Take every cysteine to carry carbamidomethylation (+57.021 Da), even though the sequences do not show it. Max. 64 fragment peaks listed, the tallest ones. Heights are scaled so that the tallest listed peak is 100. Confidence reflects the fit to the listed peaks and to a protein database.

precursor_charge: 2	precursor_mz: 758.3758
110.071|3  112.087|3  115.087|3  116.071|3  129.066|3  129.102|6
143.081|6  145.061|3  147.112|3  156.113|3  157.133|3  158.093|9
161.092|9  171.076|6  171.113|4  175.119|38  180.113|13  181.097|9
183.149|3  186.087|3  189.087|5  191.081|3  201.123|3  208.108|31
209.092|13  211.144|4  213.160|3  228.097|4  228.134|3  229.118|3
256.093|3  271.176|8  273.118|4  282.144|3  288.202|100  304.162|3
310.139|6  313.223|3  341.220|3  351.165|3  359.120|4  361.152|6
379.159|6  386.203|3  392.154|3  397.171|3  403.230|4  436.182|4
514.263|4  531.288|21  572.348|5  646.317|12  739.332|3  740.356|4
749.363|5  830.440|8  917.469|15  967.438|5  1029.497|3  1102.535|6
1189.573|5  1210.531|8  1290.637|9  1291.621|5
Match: QPTSGQSAIDQDIR [0.99]
PTMs: none; Chemical formula: C61H102N20O25; Calculated monoisotopic mass: 1514.7325 Da; Matched intensity: 73%; Bonds covered: 10 of 13; Species: Chlamydomonas reinhardtii; Observed mass: 1514.737 Da; Specificity: one end was not made by the enzyme; Residues whose order the peaks leave open: Q1-P2, G5-Q6, A8-I9
Peak assignments: 288.20 (y2), 175.12 (y1), 208.11 (b2-H2O), 531.29 (y4), 917.47 (y8), 209.09 (b2-NH3), 646.32 (y5), 158.09 (y1-NH3), 161.09 (int. TS-CO), 1290.64 (y12), 830.44 (y7), 1210.53 (b12-H2O), 271.18 (y2-NH3), 1102.54 (y10), 171.08 (int. TS-H2O), 310.14 (b3-NH3), 189.09 (int. TS), 1189.57 (y11), 967.44 (b10-H2O), 749.36 (parent-H2O 2+), 359.12 (int. DQD), 514.26 (y4-NH3), 273.12 (int. SGQ), 403.23 (y3), 739.33 (b8-H2O), 201.12 (int. ID-CO), 229.12 (int. ID), 145.06 (int. SG), 397.17 (b4-NH3), 186.09 (int. GQ), 386.20 (y3-NH3), 112.09 (immonium R-NH3)

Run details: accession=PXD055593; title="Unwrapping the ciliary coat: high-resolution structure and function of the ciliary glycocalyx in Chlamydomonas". Taxon: Chlamydomonas reinhardtii. Sample details: strain: M32; genotype: wild type; material: isolated cilia. The protein sample was treated with trypsin for digestion. Note that the data were acquired on Q Exactive HF with HCD fragmentation.